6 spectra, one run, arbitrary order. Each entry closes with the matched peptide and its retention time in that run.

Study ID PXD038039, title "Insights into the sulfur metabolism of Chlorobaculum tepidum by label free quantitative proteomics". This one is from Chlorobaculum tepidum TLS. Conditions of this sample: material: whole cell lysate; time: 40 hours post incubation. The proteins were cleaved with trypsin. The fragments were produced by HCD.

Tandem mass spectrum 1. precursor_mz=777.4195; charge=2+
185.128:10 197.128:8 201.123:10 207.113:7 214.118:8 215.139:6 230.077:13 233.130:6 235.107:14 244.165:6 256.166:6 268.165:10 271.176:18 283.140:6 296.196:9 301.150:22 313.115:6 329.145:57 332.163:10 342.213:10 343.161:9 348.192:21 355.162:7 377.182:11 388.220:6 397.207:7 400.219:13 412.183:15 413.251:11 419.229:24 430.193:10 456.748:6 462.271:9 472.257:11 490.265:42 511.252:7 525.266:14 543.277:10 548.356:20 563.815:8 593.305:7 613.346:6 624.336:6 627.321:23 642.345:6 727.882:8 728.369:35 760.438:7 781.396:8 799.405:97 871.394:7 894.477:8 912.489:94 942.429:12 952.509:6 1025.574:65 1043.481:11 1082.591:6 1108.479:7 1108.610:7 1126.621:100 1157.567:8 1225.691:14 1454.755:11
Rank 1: VGGDVTLIATHTVDR - confident, 99%
Peak identities: internal-IA = 185.128, internal-TL-H2O = 197.128, internal-VT = 201.123, b3 = 214.118, internal-TL = 215.139, internal-GGD = 230.077, a4 = 301.150, b4 = 329.145, y8++ = 456.748, y4 = 490.265, b6-H2O = 511.252, y10++ = 563.815, y11++ = 613.346, b7-H2O = 624.336, y5 = 627.321, b7 = 642.345, y14++ = 727.882, y6 = 728.369, y7-H2O = 781.396, y7 = 799.405, y8-H2O = 894.477, y8 = 912.489, y9 = 1025.574, y10-H2O = 1108.610, y10 = 1126.621, y11 = 1225.691, y14 = 1454.755
RT: 97.9 min

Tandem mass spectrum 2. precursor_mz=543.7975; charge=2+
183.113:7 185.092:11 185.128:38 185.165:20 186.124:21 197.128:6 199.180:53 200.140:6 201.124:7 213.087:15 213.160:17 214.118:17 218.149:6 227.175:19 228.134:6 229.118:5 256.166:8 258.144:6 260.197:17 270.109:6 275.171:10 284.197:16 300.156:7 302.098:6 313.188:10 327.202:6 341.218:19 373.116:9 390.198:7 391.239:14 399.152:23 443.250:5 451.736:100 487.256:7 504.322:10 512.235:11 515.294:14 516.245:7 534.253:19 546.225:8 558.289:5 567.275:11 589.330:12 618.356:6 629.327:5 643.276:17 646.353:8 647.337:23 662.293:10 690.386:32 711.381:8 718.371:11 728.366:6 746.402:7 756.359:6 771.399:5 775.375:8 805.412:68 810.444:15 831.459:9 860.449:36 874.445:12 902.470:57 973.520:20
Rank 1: IAPDGEIMLK - confident, 99%
Peak identities: b2 = 185.128, y2 = 260.197, internal-PDG = 270.109, internal-GEI = 300.156, internal-DGE = 302.098, y3 = 391.239, internal-PDGE = 399.152, y8++ = 451.736, y9++ = 487.256, y4 = 504.322, internal-PDGEI = 512.235, internal-PDGEIM = 643.276, y6 = 690.386, y7 = 805.412, y8 = 902.470
RT: 94.9 min

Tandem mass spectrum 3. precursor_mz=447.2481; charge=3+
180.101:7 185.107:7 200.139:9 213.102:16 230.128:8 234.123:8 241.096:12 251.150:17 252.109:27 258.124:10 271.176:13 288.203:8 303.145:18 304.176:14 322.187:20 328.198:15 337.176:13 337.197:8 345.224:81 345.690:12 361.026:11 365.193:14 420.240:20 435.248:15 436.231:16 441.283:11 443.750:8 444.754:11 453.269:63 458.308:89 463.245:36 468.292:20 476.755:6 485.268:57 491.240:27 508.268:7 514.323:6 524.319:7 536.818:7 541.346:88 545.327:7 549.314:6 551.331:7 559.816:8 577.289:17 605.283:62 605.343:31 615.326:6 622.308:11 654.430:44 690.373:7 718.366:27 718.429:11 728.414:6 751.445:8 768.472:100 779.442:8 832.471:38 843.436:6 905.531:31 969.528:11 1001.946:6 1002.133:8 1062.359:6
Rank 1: WAIHNIM(ox)LGLR - confident, 99%
Peak identities: a2 = 230.128, b2 = 258.124, y2-NH3 = 271.176, y2 = 288.203, b5-NH3++ = 303.145, internal-AIH = 322.187, y3-NH3 = 328.198, y3 = 345.224, internal-IHN = 365.193, internal-AIHN = 436.231, y4-NH3 = 441.283, y8-CH4SO++ = 453.269, y4 = 458.308, y8-NH3++ = 476.755, y8++ = 485.268, b4 = 508.268, y5-CH4SO = 541.346, b5-NH3 = 605.283, y5 = 605.343, b5 = 622.308, y6-CH4SO = 654.430, b6-NH3 = 718.366, y6 = 718.429, y7-CH4SO = 768.472, y7 = 832.471, y8-CH4SO = 905.531, y8 = 969.528
RT: 135.5 min

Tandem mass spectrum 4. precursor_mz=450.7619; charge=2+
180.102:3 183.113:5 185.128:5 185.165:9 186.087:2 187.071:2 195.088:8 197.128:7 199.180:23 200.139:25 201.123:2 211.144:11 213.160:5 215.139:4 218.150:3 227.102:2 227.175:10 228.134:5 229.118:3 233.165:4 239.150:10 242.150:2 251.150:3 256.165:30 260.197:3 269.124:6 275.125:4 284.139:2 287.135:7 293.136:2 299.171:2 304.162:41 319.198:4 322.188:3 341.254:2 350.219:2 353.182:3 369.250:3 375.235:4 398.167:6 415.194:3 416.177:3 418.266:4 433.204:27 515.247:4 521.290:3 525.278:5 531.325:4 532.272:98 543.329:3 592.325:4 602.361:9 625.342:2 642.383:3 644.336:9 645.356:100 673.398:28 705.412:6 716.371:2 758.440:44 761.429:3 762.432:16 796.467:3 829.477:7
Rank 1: AALLVEER - confident, 99%
Peak identities: internal-AL = 185.128, internal-LV-CO = 185.165, internal-LL-CO = 199.180, internal-VE-CO = 201.123, internal-LV = 213.160, internal-LL = 227.175, internal-VE = 229.118, b3 = 256.165, y2-NH3 = 287.135, y2 = 304.162, a4 = 341.254, b4 = 369.250, y3-H2O = 415.194, y3-NH3 = 416.177, y3 = 433.204, y4-NH3 = 515.247, y4 = 532.272, y5 = 645.356, y6 = 758.440, y7 = 829.477
Looks chimeric with: NIAAGSLVR [z=2] - b2 = 228.134, b3 = 299.171, y5 = 531.325, y6 = 602.361, y7 = 673.398
RT: 72.7 min

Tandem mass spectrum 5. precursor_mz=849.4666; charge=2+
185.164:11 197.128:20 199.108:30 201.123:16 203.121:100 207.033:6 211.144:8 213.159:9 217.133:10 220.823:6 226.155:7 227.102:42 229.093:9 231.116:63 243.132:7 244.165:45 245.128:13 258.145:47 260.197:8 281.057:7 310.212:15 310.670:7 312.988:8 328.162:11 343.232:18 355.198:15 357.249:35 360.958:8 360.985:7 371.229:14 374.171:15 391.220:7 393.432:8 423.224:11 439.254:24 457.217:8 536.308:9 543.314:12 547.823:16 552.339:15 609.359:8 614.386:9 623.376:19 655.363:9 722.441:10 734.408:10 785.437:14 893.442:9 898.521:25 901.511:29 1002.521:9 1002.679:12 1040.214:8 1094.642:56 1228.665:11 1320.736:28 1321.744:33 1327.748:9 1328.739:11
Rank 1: MVFPEPVIEIAVEPK - confident, 99%
Peak identities: a2 = 203.121, y2-H2O = 226.155, b2 = 231.116, y2 = 244.165, internal-PVI = 310.212, y3-H2O = 355.198, internal-FPE = 374.171, internal-PEPV = 423.224, internal-EPVI = 439.254, internal-PEPVI = 536.308, y5 = 543.314, y10++ = 547.823, internal-PVIEI = 552.339, internal-PVIEIA = 623.376, y13++ = 734.408, y7 = 785.437, y8 = 898.521, y10 = 1094.642, y12 = 1320.736, y12 isotope = 1321.744
Looks chimeric with: SLGLVNNVWTSGLPLK [z=2] - b2 = 201.123, b3 = 258.145, y2 = 260.197, y3 = 357.249, b4 = 371.229, y6 = 614.386, y8 = 901.511, y11 = 1228.665
RT: 167.9 min

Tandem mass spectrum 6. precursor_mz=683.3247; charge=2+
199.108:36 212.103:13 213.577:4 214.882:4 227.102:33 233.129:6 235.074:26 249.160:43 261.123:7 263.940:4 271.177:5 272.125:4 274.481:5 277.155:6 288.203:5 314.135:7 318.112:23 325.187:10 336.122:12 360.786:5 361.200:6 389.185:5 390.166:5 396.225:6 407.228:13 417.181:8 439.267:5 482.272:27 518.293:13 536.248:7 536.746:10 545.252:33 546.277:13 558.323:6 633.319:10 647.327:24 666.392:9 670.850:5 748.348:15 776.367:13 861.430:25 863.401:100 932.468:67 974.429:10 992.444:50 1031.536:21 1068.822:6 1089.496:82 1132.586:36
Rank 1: IYPESETNAWR - confident, 99%
Peak identities: internal-PE-CO = 199.108, internal-PE = 227.102, internal-YP-CO = 233.129, a2 = 249.160, internal-YP = 261.123, b2 = 277.155, internal-PES = 314.135, y2 = 361.200, internal-YPE = 390.166, y9-H2O++ = 536.248, y9++ = 545.252, y4 = 546.277, y5 = 647.327, y6 = 776.367, y7 = 863.401, y8-H2O = 974.429, y8 = 992.444, y9 = 1089.496
Looks chimeric with: SM(ox)TVALDDETIR [z=2] - b2 = 235.074, y2 = 288.203, b3 = 336.122, y4 = 518.293, y5 = 633.319, y6 = 748.348, y7 = 861.430, y8 = 932.468, y9 = 1031.536, y10 = 1132.586
RT: 81.0 min